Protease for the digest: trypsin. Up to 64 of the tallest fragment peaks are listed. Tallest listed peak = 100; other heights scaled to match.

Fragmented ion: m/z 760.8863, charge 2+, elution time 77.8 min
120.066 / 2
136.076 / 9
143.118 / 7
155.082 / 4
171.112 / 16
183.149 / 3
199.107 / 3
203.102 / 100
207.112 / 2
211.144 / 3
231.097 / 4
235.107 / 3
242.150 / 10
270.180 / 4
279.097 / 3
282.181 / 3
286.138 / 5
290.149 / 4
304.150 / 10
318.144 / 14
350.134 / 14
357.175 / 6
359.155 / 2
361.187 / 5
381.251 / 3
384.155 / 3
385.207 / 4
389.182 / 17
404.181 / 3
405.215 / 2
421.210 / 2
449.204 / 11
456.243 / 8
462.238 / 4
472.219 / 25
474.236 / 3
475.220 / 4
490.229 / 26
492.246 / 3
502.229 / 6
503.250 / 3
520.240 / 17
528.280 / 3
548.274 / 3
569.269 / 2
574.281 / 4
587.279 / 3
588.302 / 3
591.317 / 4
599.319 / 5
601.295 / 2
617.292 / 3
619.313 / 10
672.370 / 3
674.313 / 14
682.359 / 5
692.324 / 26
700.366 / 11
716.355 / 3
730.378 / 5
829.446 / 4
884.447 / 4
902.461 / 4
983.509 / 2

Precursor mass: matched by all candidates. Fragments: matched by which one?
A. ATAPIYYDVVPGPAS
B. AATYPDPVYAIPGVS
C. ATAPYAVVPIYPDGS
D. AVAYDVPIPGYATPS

AVAYDVPIPGYATPS (D). Matched fragment ions of the b and y series: 0 for A, 0 for B, 0 for C and 11 for D.

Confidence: 99%
Peak identities: 203.102 -> y2+ | 692.324 -> y7+ | 490.229 -> PGYAT internal | 520.240 -> b5+ | 389.182 -> PGYA internal | 171.112 -> b2+ | 674.313 -> y7-H2O+ | 350.134 -> AYD internal | 318.144 -> PGY internal | 449.204 -> VAYD internal | 619.313 -> b6+ | 242.150 -> b3+ | 304.150 -> y3+ | 136.076 -> imm Y | 143.118 -> a2+ | 357.175 -> y4-H2O+ | 502.229 -> b5-H2O+ | 286.138 -> y3-H2O+ | 599.319 -> PIPGYA internal | 475.220 -> YDVP internal | 829.446 -> b8+ | 155.082 -> PG internal | 591.317 -> a6+ | 902.461 -> y9+ | 884.447 -> y9-H2O+ | 183.149 -> PI-CO internal | 528.280 -> PIPGY internal | 587.279 -> PGYATP internal | 235.107 -> AY internal | 211.144 -> PI internal | 716.355 -> b7+ | 492.246 -> a5+ | 199.107 -> TP internal | 279.097 -> YD internal | 405.215 -> b4+ | 601.295 -> b6-H2O+ | 207.112 -> AY-CO internal